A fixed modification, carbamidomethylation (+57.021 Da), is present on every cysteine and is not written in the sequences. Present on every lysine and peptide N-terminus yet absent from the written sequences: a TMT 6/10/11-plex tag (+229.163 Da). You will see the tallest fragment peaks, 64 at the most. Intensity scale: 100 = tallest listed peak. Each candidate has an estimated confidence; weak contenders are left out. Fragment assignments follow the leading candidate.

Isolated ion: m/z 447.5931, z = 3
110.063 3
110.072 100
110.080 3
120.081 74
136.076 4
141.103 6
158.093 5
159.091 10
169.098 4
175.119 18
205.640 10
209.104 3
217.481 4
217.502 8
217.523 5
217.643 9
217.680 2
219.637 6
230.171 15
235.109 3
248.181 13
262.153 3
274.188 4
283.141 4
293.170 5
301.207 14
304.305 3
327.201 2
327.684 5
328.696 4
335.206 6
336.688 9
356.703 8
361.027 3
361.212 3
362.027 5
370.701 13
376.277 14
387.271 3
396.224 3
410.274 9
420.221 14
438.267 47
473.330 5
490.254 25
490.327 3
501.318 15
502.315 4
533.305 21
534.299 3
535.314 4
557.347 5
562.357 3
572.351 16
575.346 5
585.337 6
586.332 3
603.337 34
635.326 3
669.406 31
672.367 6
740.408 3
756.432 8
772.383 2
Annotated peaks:
- 175.12: y1
- 274.19: y2
- 387.27: y3
- 501.32: y4
- 572.35: y5
- 669.41: y6
- 335.21: y6++
- 756.43: y7
- 301.21: b1
- 438.27: b2
- 219.64: b2++
- 585.34: b3
- 293.17: b3++
- 672.37: b4
- 336.69: b4++
- 534.30: b8++
- 158.09: y1-NH3
- 327.68: b4-H2O++
- 410.27: a2
- 141.10: int. PA-CO
- 169.10: int. PA
- 235.11: int. FS
- 283.14: int. PAN
- 327.20: int. NIV
- 396.22: int. PANI
- 110.07: immonium H
- 120.08: immonium F
- 230.17: tag ion
Top hit: AHFSPANIVR (0.99)
Modified residues: only the fixed ones | Chemical formula: C58[13C]4H98N17[15N]O15 | Mass error: +0.8 ppm | Backbone bonds with an ion: 9 of 9 | Protein: Sulfhydryl oxidase 1 (Qsox1, Q6IUU3) | Protein positions: 537-546 | Organism: Rattus norvegicus

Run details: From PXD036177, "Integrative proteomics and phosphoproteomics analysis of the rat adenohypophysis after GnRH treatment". The sample under study is from Rattus norvegicus. Sample details: material: adenohypophysis; multiplexed conditions: negative control and GnRH (gonadorelin) treated. The digesting enzyme was trypsin. Peptides were fragmented with HCD and the spectra were recorded on Q Exactive HF.